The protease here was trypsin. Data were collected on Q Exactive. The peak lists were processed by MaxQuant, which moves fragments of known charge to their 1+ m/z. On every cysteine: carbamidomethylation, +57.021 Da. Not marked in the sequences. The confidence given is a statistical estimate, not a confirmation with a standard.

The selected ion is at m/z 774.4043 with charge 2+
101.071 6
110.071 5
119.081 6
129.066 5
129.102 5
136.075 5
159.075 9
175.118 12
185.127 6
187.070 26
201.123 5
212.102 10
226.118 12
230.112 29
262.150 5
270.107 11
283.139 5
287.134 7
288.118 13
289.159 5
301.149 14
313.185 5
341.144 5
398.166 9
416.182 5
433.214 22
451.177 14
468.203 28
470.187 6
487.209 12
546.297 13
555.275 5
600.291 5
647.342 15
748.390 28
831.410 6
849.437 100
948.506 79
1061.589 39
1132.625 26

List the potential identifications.
GETQALVTTTLGNSR
Certainty: very strong, 99%

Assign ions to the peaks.
y1	175.12
y2	262.15
y4	433.21
y5	546.30
y6	647.34
y7	748.39
y8	849.44
y9	948.51
y10	1061.59
y11	1132.63
b2	187.07
b3	288.12
b5	487.21
b6	600.29
b3-H2O	270.11
b4-H2O	398.17
b5-NH3	470.19
a2	159.08
AL internal	185.13
VT internal	201.12
TQ-H2O internal	212.10
TQ internal	230.11
TQA-H2O internal	283.14
TQA internal	301.15
QAL internal	313.19
Imm-Q	101.07

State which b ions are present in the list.
b2, b3, b5 and b6.

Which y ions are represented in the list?
y1, y2, y4, y5, y6, y7, y8, y9, y10 and y11.

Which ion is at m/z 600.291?
At m/z 600.291: b6, corresponding to the first 6 residues (GETQAL), charge 1+.

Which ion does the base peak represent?
The ion y8 gives the peak at m/z 849.437; it corresponds to the last 8 residues (TTTLGNSR), charge 1+.